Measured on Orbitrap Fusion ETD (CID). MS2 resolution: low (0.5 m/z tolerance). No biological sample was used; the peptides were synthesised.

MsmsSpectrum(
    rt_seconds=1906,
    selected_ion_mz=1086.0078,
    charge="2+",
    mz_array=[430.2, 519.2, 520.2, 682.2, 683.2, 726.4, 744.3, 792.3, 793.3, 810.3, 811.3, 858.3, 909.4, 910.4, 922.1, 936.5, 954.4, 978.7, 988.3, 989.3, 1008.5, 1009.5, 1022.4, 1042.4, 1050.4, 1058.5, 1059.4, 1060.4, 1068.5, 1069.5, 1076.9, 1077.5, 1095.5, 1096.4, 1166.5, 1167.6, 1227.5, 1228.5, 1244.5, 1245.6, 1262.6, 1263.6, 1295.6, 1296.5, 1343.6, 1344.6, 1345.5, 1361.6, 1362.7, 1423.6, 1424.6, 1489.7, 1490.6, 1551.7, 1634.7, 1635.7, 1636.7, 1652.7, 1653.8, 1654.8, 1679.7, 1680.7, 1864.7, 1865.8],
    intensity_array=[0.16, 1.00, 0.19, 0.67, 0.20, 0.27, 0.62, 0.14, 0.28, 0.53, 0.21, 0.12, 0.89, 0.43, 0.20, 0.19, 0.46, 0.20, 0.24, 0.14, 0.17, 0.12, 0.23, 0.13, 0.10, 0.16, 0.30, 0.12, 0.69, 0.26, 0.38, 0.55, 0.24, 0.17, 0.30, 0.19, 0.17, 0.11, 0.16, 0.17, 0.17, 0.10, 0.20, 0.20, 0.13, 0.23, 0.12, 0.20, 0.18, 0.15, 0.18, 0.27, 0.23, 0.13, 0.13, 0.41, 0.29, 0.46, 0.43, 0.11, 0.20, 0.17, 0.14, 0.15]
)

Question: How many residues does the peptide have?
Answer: 19 residues in total.

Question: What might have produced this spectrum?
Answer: QSLYGAQQEASVVQYPDC(+57.02)K (0.99)

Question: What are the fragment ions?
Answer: 519.2 y4, 520.2 y4 13C, 682.2 y5, 683.2 y5 13C, 792.3 y6-H2O, 793.3 y6-NH3, 810.3 y6, 811.3 y6 13C, 858.3 b8-H2O, 909.4 y7, 910.4 y7 13C, 922.1 y16++, 978.7 y17++, 988.3 b9-NH3, 989.3 b9-NH3 13C, 1008.5 y8, 1009.5 y8 13C, 1022.4 y18++, 1058.5 b10-H2O, 1059.4 b10-NH3, 1060.4 b10-NH3 13C, 1076.9 precursor-H2O++, 1095.5 y9, 1096.4 y9 13C, 1166.5 y10, 1167.6 y10 13C, 1244.5 b12-H2O, 1245.6 b12-NH3, 1262.6 b12, 1263.6 b12 13C, 1295.6 y11, 1296.5 y11 13C, 1343.6 b13-H2O, 1344.6 b13-NH3, 1345.5 b13-NH3 13C, 1361.6 b13, 1362.7 b13 13C, 1423.6 y12, 1489.7 b14, 1490.6 b14 13C, 1551.7 y13, 1634.7 b15-H2O, 1635.7 b15-NH3, 1636.7 b15-NH3 13C, 1652.7 b15, 1653.8 b15 13C, 1679.7 y15, 1680.7 y15 13C, 1864.7 b17, 1865.8 b17 13C

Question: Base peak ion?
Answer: The signal at m/z 519.2 corresponds to y4, namely the last 4 residues (PDCK), charge 1+.

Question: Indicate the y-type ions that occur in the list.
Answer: y4, y5, y6, y7, y8, y9, y10, y11, y12, y13, y15, y16, y17 and y18.

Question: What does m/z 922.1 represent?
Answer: m/z: 922.1 | Ion: y16++ | Description: the last 16 residues (YGAQQEASVVQYPDCK), charge 2+

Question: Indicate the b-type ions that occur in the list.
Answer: b12, b13, b14, b15 and b17.